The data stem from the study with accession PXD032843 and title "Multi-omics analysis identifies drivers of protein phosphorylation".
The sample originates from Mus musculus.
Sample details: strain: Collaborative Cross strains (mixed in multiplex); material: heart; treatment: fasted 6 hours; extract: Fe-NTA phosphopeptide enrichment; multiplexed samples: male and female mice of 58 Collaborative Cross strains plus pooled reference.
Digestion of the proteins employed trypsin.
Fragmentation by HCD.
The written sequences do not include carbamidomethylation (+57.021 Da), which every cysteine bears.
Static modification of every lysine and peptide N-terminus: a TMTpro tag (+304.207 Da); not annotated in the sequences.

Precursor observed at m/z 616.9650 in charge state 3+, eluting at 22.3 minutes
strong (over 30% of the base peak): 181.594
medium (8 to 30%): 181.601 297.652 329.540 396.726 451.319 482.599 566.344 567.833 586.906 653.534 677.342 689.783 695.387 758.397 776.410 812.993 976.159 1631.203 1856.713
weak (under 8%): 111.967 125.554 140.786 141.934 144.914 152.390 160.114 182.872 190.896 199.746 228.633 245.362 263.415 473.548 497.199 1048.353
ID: EENVNS[Phospho]PEDK - very strong
Mods: phosphorylation on S6; Elemental formula: C62[13C]14H124N15[15N]4O31P; Precursor error: -3.7 ppm; Matched intensity: 24%; Bond coverage: 6 of 9; From protein: Transcriptional regulator ATRX (Atrx, Q61687); Protein's organism: Mus musculus; Precursor neutral mass: 1847.873 Da; Stretches of unproven order: E1-N3, N5-S6
Labelled peaks: 677.342 is b3 | 566.344 is y2 | 451.319 is y1 | 695.387 is y3 | 776.410 is b4 | 396.726 is y4(2+) | 758.397 is b4-18